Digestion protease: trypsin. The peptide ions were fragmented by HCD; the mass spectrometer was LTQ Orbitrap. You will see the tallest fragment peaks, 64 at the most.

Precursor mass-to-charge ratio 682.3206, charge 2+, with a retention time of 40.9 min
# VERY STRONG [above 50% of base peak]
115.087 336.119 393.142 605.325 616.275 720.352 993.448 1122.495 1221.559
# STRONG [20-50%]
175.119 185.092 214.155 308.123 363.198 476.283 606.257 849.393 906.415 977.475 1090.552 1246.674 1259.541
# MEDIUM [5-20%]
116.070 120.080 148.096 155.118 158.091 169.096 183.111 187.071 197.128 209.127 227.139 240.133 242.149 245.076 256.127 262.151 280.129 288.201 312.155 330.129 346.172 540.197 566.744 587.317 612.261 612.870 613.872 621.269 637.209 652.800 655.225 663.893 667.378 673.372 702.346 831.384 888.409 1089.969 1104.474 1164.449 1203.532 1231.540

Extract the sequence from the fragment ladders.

Precursor at m/z 682.3206 and 2+, hence neutral mass 1362.627 Da.

In the y series, reading runs from the C-terminus and begins at water plus a proton (19.018):
y1 175.119: +156.101 = R
y2 262.151: +87.032 = S
y3 363.198: +101.047 = T
y4 476.283: +113.085 = L/I
y5 605.325: +129.042 = E
y6 720.352: +115.027 = D
y7 849.393: +129.041 = E
y8 906.415: +57.022 = G
y9 993.448: +87.033 = S
y10 1122.495: +129.047 = E
y11 1221.559: +99.064 = V
Taking the last y ion from MH+ leaves 142.07 = possibly A + A

Putting the steps together: <gap 142.07>VESGEDELTSR. This is not a full sequence. I and L are not distinguished.

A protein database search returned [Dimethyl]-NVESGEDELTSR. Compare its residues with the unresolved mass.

142.07 Da is [Dimethyl]-N, whose residues add up to 142.074.
Whole peptide: calculated 1362.626 Da, measured 1362.627.

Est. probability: 90%
Interpreted peaks: y1 +R at 175.119, y2 +S at 262.151, y3 +T at 363.198, y4 +L at 476.283, y5 +E at 605.325, y6 +D at 720.352, y7 +E at 849.393, y8 +G at 906.415, y9 +S at 993.448, y10 +E at 1122.495, y11 +V at 1221.559, b2 +[Dimethyl]-NV at 242.149, y1-NH3 at 158.091, y3-NH3 at 346.172, y5-H2O at 587.317, y6-H2O at 702.346, y7-H2O at 831.384, y8-H2O at 888.409, y10-H2O at 1104.474, a1 at 115.087, a2 at 214.155, int. GE at 187.071, int. ED at 245.076